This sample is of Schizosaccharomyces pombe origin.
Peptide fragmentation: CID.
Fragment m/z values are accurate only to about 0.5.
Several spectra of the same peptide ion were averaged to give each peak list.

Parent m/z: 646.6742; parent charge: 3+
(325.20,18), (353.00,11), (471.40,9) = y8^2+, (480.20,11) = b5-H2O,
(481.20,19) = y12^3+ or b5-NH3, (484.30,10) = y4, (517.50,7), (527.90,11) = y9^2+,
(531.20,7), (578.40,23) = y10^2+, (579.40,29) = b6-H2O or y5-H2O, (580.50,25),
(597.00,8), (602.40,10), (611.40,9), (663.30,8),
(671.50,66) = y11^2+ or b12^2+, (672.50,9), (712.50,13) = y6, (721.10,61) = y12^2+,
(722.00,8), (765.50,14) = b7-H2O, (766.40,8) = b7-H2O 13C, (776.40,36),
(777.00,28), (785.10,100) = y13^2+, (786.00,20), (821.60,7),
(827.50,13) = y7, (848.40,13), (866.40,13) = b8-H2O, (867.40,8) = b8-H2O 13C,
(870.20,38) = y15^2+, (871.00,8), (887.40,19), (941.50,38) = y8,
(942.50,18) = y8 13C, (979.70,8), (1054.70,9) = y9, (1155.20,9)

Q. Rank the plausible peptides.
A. QAGIQVWTINDDISHLK
Match probability: 99%